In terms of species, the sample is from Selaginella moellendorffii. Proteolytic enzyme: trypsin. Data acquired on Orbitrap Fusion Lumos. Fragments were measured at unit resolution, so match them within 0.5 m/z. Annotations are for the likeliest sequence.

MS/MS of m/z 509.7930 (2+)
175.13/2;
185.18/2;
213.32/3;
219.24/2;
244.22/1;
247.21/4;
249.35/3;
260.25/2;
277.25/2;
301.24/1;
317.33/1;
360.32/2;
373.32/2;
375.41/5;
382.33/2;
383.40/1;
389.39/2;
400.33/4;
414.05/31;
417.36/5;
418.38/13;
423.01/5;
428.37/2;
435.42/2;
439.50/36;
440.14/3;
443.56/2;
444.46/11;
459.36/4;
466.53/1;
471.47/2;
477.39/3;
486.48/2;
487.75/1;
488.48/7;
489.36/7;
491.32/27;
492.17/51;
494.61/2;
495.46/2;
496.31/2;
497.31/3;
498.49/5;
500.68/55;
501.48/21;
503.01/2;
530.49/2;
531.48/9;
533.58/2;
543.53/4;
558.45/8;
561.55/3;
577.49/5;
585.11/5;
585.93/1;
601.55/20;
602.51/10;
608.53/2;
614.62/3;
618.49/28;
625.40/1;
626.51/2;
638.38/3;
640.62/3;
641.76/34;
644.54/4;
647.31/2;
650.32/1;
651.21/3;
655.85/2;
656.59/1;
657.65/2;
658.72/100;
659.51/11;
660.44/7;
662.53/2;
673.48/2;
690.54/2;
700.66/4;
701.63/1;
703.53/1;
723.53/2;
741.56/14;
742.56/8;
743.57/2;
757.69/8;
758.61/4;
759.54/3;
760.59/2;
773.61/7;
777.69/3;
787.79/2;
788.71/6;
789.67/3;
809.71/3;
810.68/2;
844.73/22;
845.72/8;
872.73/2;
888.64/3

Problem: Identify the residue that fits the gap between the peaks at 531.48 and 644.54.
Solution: Gap 113.06: leucine or isoleucine (L/I), residue mass 113.08.

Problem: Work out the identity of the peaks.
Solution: precursor-H2O++ at 500.68; y8-H2O++ at 414.05; y8 at 844.73; y5 at 601.55; b8-H2O at 741.56; b5 at 418.38; y5 isotope at 602.51; b6 at 531.48; b8-H2O isotope at 742.56; y7 at 757.69; y8 isotope at 845.72; y4 at 488.48; y3 at 375.41; b7 at 644.54; y7 isotope at 758.61; y6 at 700.66; b5-H2O at 400.33; b7-H2O at 626.51; y4-NH3 at 471.47; b9 at 872.73; y6 isotope at 701.63

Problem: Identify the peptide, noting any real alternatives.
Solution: SSSGVILDLK
Posterior probability: 0.99

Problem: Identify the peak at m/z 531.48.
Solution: The ion b6 accounts for m/z 531.48: the first 6 residues (SSSGVI), charge 1+.

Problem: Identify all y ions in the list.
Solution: y3, y4, y5, y6, y7 and y8.

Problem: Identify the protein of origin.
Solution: CBM20 domain-containing protein (SELMODRAFT_99378, D8RQ33), residues 770 to 779; it is shared, with other genes numbering 1.